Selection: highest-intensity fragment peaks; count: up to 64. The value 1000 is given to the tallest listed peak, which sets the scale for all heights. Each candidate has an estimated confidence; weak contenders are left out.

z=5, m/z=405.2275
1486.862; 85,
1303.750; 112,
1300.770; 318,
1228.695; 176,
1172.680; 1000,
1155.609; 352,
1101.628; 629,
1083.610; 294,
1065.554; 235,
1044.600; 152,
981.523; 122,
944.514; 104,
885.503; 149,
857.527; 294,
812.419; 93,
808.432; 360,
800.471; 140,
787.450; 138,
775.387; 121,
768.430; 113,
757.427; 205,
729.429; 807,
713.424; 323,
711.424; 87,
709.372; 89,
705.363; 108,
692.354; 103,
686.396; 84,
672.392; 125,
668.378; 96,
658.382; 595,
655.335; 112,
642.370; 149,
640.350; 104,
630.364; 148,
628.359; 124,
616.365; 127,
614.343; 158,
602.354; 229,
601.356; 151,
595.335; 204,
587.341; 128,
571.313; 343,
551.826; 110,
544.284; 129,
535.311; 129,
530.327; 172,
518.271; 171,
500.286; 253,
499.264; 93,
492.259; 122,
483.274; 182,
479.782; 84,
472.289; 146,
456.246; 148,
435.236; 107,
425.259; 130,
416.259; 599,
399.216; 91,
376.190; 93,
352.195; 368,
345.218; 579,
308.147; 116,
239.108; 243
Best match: THLPSWKAGTGRKSVAGLR
Estimated confidence: very strong, 99%
Lower-ranked matches: n/a
Chemical formula: C89H148N30O24
Precursor mass error: -13.4 ppm
Share of listed intensity explained: 46%
Bond coverage: 12 of 18
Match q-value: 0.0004
From protein: Zinc finger protein 22 (ZNF22, P17026)
Position in protein: 206-224
Species: Homo sapiens
Neutral mass: 2021.101 Da
Peaks accounted for:
239.108	b2+
345.218	y3+
352.195	b3+
399.216	y4-NH3+
416.259	y4+
435.236	int HLPS
472.289	y9++
499.264	int PSWK
518.271	b5-H2O+
595.335	y17+++
602.354	y6+
642.370	y13-NH3++
713.424	y7-NH3+
787.450	y15++
1044.600	y10+
1083.610	y11-H2O+
1101.628	y11+
1155.609	y12-NH3+
1172.680	y12+
1300.770	y13+
1486.862	y14+

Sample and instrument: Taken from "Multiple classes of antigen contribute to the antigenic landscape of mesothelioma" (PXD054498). Sample source (organism): Homo sapiens. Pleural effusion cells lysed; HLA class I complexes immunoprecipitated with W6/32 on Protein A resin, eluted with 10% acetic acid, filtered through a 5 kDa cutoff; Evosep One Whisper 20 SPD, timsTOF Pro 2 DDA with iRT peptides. Conditions of this sample: material: pleural effusion cells; clinical group: epithelioid malignant pleural mesothelioma; extract: HLA class I peptides (W6/32 immunoprecipitation). Sample preparation did not include digestion with a protease. Instrument used: Bruker Daltonics timsTOF series.